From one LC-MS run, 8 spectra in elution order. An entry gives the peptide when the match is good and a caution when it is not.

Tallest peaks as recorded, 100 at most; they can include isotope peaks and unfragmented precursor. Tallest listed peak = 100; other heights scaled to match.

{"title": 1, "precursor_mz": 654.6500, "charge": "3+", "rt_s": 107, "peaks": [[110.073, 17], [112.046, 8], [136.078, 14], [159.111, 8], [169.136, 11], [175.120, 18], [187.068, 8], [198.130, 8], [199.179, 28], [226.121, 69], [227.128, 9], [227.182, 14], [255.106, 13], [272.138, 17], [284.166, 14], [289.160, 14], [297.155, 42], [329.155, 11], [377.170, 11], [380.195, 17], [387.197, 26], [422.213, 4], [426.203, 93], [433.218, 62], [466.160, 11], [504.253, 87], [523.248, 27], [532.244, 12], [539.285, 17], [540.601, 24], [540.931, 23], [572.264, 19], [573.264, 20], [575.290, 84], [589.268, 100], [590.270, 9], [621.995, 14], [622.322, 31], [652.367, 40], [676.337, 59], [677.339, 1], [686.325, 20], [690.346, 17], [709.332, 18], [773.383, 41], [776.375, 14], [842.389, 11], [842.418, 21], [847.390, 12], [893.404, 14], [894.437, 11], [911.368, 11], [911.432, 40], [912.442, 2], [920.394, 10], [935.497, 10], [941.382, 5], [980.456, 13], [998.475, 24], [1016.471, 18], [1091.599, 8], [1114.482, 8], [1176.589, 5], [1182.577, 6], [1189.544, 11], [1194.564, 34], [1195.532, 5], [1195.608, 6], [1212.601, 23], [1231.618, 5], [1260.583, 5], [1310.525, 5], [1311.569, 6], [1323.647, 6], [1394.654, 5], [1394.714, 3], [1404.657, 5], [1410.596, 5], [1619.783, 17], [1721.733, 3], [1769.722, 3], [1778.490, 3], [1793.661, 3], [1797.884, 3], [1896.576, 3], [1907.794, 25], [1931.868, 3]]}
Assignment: ILPQAEPVSSS[+79.9663]PTAASGNR [low, 50%]; else ILPQAEPVS[+79.9663]SSPTAASGNR [very low, 35%]; else ILPQAEPVSS[+79.9663]SPTAASGNR [very low, 10%]
Positional isomers that this scan does not fully resolve.
Observed mass: 1960.928 Da
Labelled peaks (top candidate):
504.253 → y5+
575.290 → y6+
433.218 → y4+
676.337 → y7+
297.155 → internal PQA
773.383 → y8+
652.367 → b6+
622.322 → internal PQAEPV
199.179 → a2+
523.248 → internal PQAEP
387.197 → y8++
1212.601 → y13-H3PO4+
842.418 → y9-H3PO4+
175.120 → y1+
1016.471 → y11-H3PO4+
272.138 → y2-NH3+
621.995 → parent-H3PO4+++
289.160 → y2+
329.155 → y3-NH3+
1189.544 → b11+
1195.532 → y12-H2O+
677.339 → y7+ M+1

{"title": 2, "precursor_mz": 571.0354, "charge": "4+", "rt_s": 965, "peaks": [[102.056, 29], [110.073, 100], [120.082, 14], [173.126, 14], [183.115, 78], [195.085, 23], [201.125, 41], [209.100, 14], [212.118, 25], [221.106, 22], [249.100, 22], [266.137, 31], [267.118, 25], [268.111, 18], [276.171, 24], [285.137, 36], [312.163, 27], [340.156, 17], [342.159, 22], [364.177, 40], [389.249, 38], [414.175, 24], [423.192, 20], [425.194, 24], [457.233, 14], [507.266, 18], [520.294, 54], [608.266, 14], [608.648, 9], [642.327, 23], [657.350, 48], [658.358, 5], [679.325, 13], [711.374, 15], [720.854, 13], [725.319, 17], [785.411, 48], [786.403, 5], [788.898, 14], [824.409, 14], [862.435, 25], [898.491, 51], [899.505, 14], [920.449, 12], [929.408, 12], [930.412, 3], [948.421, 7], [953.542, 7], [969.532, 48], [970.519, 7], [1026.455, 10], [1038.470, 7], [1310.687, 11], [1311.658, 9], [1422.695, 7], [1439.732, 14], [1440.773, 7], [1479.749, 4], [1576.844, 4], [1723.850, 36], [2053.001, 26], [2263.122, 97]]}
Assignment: EVETVFHEFGHALQHMLTR [very high, 99%]
Modifications: none | Elemental formula: C102H153N29O29S | Share of listed intensity explained: 50% | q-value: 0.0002 | Observed mass: 2280.112 Da | Stretches of unproven order: E1-V2, E3-V5, F9-H11, T18-R19
Labelled peaks:
110.073 → immonium H
520.294 → y4+
898.491 → y7+
969.532 → y8+
657.350 → y5+
785.411 → y6+
201.125 → a2+
389.249 → y3+
1723.850 → y14+
285.137 → internal FH
102.056 → a1+
2053.001 → y17+
862.435 → y14++
276.171 → y2+
342.159 → internal FGH
340.156 → b3-H2O+
711.374 → y12-H2O++
1439.732 → y12+
120.082 → immonium F
788.898 → y13++
824.409 → b7-H2O+
1310.687 → y11+
1422.695 → y12-NH3+
658.358 → y5+ M+1

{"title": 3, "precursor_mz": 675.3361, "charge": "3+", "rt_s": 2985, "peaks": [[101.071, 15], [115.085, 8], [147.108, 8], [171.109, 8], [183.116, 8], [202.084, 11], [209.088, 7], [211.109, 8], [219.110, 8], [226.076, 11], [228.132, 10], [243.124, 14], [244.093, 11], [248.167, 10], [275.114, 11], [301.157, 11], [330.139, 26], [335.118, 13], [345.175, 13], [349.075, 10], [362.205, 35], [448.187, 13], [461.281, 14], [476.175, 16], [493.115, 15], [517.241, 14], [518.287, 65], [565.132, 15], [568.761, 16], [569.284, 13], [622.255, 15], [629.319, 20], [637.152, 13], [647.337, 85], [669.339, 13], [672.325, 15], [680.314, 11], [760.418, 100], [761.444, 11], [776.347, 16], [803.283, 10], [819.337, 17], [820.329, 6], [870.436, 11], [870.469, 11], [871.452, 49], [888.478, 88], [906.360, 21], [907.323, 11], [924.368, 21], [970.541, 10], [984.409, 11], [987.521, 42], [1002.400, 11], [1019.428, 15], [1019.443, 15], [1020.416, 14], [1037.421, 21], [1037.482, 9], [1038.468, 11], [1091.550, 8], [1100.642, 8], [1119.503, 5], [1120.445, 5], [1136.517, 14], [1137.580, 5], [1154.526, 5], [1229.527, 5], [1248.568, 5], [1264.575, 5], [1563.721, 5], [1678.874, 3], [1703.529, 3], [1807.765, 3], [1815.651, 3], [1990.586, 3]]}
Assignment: SNQYENTSLVQIEGVNTK [very high, 99%]
Modifications: none | Elemental formula: C85H138N24O33 | Share of listed intensity explained: 58% | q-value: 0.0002 | Observed mass: 2022.986 Da | Stretches of unproven order: S1-N2, Y4-E5, N6-S8, L9-V10, N16-K18
Labelled peaks:
760.418 → y7+
888.478 → y8+
647.337 → y6+
518.287 → y5+
871.452 → y8-NH3+
362.205 → y3+
330.139 → b3+
924.368 → b8+
906.360 → b8-H2O+
629.319 → y6-H2O+
819.337 → b7-H2O+
476.175 → b4-NH3+
622.255 → b5+
1019.443 → b9-H2O+
101.071 → immonium Q
1020.416 → b9-NH3+
1136.517 → b10+
345.175 → y3-NH3+
669.339 → parent-H2O+++
870.469 → y8-H2O+
202.084 → b2+
244.093 → internal EN
228.132 → internal VQ
1100.642 → y10+
1119.503 → b10-NH3+
1264.575 → b11+
1563.721 → b14+

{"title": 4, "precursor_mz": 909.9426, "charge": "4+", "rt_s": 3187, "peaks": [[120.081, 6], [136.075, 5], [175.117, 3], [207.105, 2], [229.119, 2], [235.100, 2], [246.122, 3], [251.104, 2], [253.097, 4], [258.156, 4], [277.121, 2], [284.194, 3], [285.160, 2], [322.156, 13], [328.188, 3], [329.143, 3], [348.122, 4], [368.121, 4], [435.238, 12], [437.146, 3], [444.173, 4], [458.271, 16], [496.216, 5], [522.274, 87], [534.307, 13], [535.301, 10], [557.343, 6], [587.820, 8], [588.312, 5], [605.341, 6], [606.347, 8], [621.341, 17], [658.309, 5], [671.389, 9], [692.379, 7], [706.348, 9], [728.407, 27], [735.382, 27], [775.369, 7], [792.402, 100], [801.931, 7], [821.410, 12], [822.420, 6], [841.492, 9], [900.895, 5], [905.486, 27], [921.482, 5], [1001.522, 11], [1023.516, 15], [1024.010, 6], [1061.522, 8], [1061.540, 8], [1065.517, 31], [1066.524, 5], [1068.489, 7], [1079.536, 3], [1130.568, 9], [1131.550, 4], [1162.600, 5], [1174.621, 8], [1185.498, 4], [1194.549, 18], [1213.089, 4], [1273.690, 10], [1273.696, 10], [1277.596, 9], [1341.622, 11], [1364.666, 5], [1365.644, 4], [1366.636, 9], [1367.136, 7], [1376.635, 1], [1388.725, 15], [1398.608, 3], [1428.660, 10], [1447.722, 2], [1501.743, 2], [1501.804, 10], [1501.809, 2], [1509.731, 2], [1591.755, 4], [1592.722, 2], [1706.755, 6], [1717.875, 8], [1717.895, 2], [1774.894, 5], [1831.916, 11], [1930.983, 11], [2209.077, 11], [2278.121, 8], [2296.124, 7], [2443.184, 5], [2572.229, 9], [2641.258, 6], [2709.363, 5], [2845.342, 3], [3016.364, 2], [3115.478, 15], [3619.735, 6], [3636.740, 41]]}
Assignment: DHDKPIQQVLVDLTDGGVDYSFEC[+57.0215]IGNVSIM[+15.9949]R [very high, 99%]
Modifications: carbamidomethylation on C24 and oxidation on M31 | Elemental formula: C156H246N42O54S2 | Share of listed intensity explained: 81% | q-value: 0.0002 | Observed mass: 3635.741 Da | Stretches of unproven order: D1-H2, P5-I6, Q7-V9
Labelled peaks:
792.402 → y7+
522.274 → y4+
3636.740 → parent+
1065.517 → y9+
735.382 → y6+
905.486 → y8+
728.407 → y7-CH4SO+
1194.549 → y10+
621.341 → y5+
458.271 → y4-CH4SO+
1388.725 → b12+
1023.516 → b19++
3115.478 → b28+
322.156 → y2+
435.238 → y3+
1930.983 → b18+
1001.522 → y9-CH4SO+
2209.077 → b20+
1341.622 → y11+
1831.916 → b17+
1501.804 → b13+
1428.660 → y12+
1273.690 → b11+
2572.229 → b23+
1130.568 → y10-CH4SO+
671.389 → y6-CH4SO+
706.348 → b6+
1366.636 → b24++
1277.596 → b23-H2O++
841.492 → y8-CH4SO+
2278.121 → b21-H2O+
1061.540 → b9+
1717.875 → b15+
1174.621 → b10+
587.820 → b10++
2296.124 → b21+
775.369 → y7-NH3+
1367.136 → b24++ M+1
801.931 → b14++
1068.489 → y19++
120.081 → immonium F
1706.755 → y14+
557.343 → y5-CH4SO+
1024.010 → b19++ M+1
1774.894 → b16+
1066.524 → y9+ M+1
1364.666 → y12-CH4SO+
496.216 → b4+
136.075 → immonium Y
2443.184 → b22+
253.097 → b2+
1213.089 → b22-H2O++
258.156 → y2-CH4SO+
368.121 → b3+
1591.755 → y13+
175.117 → y1+
2845.342 → b25+
328.188 → internal LVD
251.104 → internal YS
277.121 → internal FE
229.119 → internal DL
1592.722 → b29-H2O++
3016.364 → b27+

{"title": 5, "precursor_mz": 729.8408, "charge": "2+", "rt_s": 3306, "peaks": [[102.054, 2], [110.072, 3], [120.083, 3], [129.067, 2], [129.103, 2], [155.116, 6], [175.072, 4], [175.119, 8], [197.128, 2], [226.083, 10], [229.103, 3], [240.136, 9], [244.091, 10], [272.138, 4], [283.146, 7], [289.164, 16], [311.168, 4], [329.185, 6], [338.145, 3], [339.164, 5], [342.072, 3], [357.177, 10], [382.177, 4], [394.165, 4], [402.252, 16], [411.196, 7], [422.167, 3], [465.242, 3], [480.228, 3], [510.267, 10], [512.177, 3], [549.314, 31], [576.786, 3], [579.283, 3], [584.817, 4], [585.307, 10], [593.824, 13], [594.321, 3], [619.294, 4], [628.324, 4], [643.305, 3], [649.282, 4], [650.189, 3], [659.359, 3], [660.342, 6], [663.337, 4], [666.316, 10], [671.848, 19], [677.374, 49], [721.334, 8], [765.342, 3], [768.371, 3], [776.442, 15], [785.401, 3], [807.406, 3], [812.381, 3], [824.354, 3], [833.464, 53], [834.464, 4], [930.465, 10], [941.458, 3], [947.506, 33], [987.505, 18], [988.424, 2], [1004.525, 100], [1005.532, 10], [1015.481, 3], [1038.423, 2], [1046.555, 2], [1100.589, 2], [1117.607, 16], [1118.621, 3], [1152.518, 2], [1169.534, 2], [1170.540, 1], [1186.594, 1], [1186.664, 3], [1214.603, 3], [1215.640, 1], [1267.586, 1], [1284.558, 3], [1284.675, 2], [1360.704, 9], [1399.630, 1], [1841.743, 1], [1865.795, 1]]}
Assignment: SSS[+79.9663]IGNGVQFLNR [very high, 98%]
Modifications: phosphorylation on S3 | Elemental formula: C58H96N19O23P | Share of listed intensity explained: 66% | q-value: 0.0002 | Observed mass: 1457.667 Da | Stretches of unproven order: none
Labelled peaks:
1004.525 → y9+
833.464 → y7+
677.374 → y5+
947.506 → y8+
549.314 → y4+
987.505 → y9-NH3+
289.164 → y2+
1117.607 → y10+
402.252 → y3+
776.442 → y6+
593.824 → y11-H3PO4++
244.091 → b3-H3PO4+
1005.532 → y9+ M+1
357.177 → b4-H3PO4+
721.334 → parent-NH3++
175.119 → y1+
660.342 → y5-NH3+
175.072 → b2+
272.138 → y2-NH3+
834.464 → y7+ M+1
342.072 → b3+
512.177 → b5+
594.321 → y11-H3PO4++ M+1
1284.558 → b12+
812.381 → b9-H3PO4+
120.083 → immonium F
1100.589 → y10-NH3+
1152.518 → b11-H2O+
1186.594 → b12-H3PO4+
1267.586 → y11-NH3+

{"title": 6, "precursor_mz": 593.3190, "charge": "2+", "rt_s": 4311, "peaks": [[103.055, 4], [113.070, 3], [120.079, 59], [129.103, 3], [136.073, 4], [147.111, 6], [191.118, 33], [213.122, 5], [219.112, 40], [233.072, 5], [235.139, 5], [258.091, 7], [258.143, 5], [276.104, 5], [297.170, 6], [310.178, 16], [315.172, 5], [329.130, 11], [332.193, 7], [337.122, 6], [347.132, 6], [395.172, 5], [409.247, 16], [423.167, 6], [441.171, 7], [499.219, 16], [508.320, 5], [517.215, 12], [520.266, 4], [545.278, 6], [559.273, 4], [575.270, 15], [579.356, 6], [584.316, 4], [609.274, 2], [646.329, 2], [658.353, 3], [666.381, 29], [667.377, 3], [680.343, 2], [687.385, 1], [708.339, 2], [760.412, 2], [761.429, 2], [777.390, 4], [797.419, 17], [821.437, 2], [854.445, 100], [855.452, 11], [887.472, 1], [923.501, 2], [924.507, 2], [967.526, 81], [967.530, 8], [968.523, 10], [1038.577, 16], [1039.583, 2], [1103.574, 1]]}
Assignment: FALGMSAVVYK [very high, 99%]
Modifications: none | Elemental formula: C56H88N12O14S | Share of listed intensity explained: 62% | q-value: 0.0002 | Observed mass: 1184.623 Da | Stretches of unproven order: none
Labelled peaks:
854.445 → y8+
120.079 → immonium F
219.112 → b2+
191.118 → a2+
666.381 → y6+
797.419 → y7+
310.178 → y2+
409.247 → y3+
1038.577 → y10+
855.452 → y8+ M+1
967.530 → y9+
258.091 → internal GMS-H2O
332.193 → b3+
147.111 → y1+
579.356 → y5+
276.104 → internal GMS
508.320 → y4+
258.143 → internal SAV
584.316 → parent-H2O++
520.266 → b5+
136.073 → immonium Y
777.390 → b8+
129.103 → y1-H2O+
1039.583 → y10+ M+1

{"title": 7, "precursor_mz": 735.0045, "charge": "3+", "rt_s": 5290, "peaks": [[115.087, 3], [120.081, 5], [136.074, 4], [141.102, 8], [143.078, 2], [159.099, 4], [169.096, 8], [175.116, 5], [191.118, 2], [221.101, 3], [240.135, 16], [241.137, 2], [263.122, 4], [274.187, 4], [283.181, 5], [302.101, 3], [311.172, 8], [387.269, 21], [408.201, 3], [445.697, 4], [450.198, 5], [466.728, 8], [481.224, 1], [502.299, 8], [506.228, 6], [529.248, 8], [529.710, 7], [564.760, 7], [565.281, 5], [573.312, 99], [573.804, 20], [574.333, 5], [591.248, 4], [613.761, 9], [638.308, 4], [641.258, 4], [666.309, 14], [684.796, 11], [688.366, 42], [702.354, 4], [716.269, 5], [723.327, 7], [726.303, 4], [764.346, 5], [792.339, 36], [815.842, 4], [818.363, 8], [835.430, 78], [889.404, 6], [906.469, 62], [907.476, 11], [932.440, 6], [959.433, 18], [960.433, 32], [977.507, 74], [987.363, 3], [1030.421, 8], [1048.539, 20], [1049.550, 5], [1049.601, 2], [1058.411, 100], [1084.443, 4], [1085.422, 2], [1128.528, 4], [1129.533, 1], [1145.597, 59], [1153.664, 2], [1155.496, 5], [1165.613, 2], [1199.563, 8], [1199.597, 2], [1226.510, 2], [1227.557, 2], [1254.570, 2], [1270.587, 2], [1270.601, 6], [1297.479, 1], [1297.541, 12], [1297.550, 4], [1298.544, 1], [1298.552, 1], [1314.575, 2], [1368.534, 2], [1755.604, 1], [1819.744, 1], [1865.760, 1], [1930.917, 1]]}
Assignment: AAAEHWGS[+79.9663]PAPAAAFDADLVR [very high, 99%]
Modifications: phosphorylation on S8 | Elemental formula: C95H140N27O32P | Share of listed intensity explained: 83% | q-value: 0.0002 | Observed mass: 2201.992 Da | Stretches of unproven order: A1-W6, S8-P9
Labelled peaks:
1058.411 → b10+
573.312 → y11++
835.430 → y7+
977.507 → y9+
906.469 → y8+
1145.597 → y11+
688.366 → y6+
792.339 → b8-H3PO4+
960.433 → b10-H3PO4+
387.269 → y3+
1048.539 → y10+
240.135 → internal APA
666.309 → b6+
1297.541 → b13+
684.796 → b14++
907.476 → y8+ M+1
613.761 → b12++
311.172 → internal APAA
529.248 → b11-H3PO4++
169.096 → internal PA
141.102 → internal PA-CO
1030.421 → a10+
502.299 → y4+
1199.563 → b13-H3PO4+
723.327 → b7+
564.760 → b12-H3PO4++
529.710 → b10++
889.404 → b9-H3PO4+
1270.601 → b14-H3PO4+
175.116 → y1+
1049.550 → y10+ M+1
120.081 → immonium F
1128.528 → b12-H3PO4+
638.308 → a6+
274.187 → y2+
702.354 → parent-H3PO4+++
815.842 → b16++
115.087 → a2+
302.101 → internal DAD
987.363 → b9+
241.137 → internal APA M+1
1226.510 → b12+
1199.597 → y12-NH3+
1298.544 → b13+ M+1
1930.917 → b20-H3PO4+
1129.533 → b12-H3PO4+ M+1
1298.552 → b13+ M+1

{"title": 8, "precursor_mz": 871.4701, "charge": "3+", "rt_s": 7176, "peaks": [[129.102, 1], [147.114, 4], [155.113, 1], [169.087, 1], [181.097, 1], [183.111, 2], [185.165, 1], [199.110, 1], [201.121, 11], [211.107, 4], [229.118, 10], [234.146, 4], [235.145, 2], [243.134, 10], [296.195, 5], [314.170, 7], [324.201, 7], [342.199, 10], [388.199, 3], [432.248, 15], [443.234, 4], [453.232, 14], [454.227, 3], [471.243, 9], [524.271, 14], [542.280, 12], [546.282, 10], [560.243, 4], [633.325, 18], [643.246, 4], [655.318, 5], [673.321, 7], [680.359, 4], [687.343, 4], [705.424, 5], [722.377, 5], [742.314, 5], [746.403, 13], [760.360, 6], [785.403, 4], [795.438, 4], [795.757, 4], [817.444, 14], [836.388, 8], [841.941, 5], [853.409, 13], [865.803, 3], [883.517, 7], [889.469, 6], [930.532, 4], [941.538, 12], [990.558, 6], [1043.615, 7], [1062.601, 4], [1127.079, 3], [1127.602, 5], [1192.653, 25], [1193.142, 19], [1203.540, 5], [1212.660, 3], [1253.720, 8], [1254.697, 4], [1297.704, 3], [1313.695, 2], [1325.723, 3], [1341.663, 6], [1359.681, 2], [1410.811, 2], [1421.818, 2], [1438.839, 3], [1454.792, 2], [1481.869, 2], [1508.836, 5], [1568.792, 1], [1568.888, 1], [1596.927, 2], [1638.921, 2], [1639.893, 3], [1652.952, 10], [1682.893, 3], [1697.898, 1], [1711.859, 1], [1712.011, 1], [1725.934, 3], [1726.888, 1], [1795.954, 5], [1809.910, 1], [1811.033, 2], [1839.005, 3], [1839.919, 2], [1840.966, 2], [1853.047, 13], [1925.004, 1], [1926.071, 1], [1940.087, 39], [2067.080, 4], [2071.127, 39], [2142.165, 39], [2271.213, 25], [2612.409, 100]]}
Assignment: EVIEAMSSINERPIILALSNPTSK [very high, 99%]
Modifications: none | Elemental formula: C113H194N30O38S | Share of listed intensity explained: 76% | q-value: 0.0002 | Observed mass: 2611.388 Da | Stretches of unproven order: E1-V2, N10-E11, P13-I14, P21-T22
Labelled peaks:
2612.409 → parent+
1940.087 → y18+
2071.127 → y19+
2142.165 → y20+
1192.653 → y22++
2271.213 → y21+
633.325 → y6+
432.248 → y4+
524.271 → b5-H2O+
817.444 → y8+
453.232 → b4-H2O+
1853.047 → y17+
746.403 → y7+
542.280 → b5+
201.121 → a2+
229.118 → b2+
1652.952 → y15+
546.282 → y5+
342.199 → b3+
243.134 → internal IE
471.243 → b4+
673.321 → b6+
314.170 → internal IEA
883.517 → y16++
1043.615 → y10+
760.360 → b7+
1341.663 → b12-H2O+
889.469 → b16-H2O++
990.558 → b18++
705.424 → y13++
1127.602 → y21-NH3++
1203.540 → b11+
1795.954 → b16+
655.318 → b6-H2O+
841.941 → b15++
234.146 → y2+
211.107 → b2-H2O+
930.532 → y9+
2067.080 → b19+
147.114 → y1+
785.403 → b14++
795.438 → y22+++
1062.601 → y20-H2O++
865.803 → parent-NH3+++
1127.079 → y21-H2O++
1682.893 → b15+
1359.681 → b12+
129.102 → y1-H2O+
181.097 → internal PT-H2O
199.110 → internal PT

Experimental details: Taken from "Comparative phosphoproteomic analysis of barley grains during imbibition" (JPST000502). The study asks how after-ripening, which reduces grain dormancy, changes phosphosignaling in barley embryos during water imbibition. Freshly harvested and after-ripened half-grains were imbibed for 0, 1, 3 and 10 h, and the phosphoproteomes of the dissected embryos were compared. Conditions of this sample: organism: Hordeum vulgare; strain: Golden Promise; material: embryo; extract: phosphopeptide enrichment (HAMMOC, titania). Protein cleavage by trypsin. MS instrument: TripleTOF 5600.